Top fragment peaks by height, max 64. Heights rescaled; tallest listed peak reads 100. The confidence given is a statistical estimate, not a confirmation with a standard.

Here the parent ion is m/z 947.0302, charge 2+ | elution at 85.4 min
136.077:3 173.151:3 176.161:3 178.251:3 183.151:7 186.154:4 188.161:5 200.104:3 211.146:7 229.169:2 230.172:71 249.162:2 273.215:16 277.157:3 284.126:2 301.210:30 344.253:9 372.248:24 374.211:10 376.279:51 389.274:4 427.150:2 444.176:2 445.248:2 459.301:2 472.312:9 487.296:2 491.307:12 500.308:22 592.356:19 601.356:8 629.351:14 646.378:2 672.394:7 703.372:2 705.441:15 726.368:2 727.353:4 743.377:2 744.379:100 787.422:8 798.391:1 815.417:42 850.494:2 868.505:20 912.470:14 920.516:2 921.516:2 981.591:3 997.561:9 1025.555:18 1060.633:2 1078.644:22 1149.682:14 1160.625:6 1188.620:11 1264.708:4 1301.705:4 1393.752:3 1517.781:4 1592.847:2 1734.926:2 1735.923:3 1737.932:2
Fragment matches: imm Y (136.077); PI-CO internal (183.151); AQ internal (200.104); PI internal (211.146); cleaved tag (230.172); IY-CO internal (249.162); a1+ (273.215); IY internal (277.157); DAP internal (284.126); b1+ (301.210); a2+ (344.253); b2+ (372.248); PIY internal (374.211); y1+ (376.279); AQED internal (444.176); APIY internal (445.248); a3+ (472.312); PIYL internal (487.296); y2+ (491.307); b3+ (500.308); y3+ (592.356); a4+ (601.356); b4+ (629.351); PIYLTD internal (703.372); y4+ (705.441); b5-H2O+ (726.368); b5-NH3+ (727.353); b5+ (744.379); a6+ (787.422); b6-NH3+ (798.391); b6+ (815.417); y5-H2O+ (850.494); y5+ (868.505); b7+ (912.470); y6+ (981.591); a8+ (997.561); b8+ (1025.555); y7-H2O+ (1060.633); y7+ (1078.644); y8+ (1149.682); a9+ (1160.625); b9+ (1188.620); y9+ (1264.708); b10+ (1301.705); y10+ (1393.752); b12+ (1517.781); y12+ (1592.847)
Candidate: [TMT6plex]-AAQEDAPIYLTDK[TMT6plex] (99%)
Mods: a TMT 6/10/11-plex tag on the N-terminus and a TMT 6/10/11-plex tag on K13; Calculated monoisotopic mass: 1892.0297 Da; Precursor mass error: +8.5 ppm; Matched intensity: 93%; Bond coverage: 12 of 12; Organism: Desulfitobacterium hafniense; Neutral mass: 1892.046 Da; Residues whose order the peaks leave open: none

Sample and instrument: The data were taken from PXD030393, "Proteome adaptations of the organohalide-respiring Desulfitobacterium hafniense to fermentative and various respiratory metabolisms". Sample origin: Desulfitobacterium hafniense DCB-2. Recorded for this sample: strain: DCB-2; material: cells; extract: OFF-Gel peptide fraction; fraction: 01. Proteins were digested with trypsin. The fragmentation method was HCD, and the measurements were made on Orbitrap Fusion Lumos.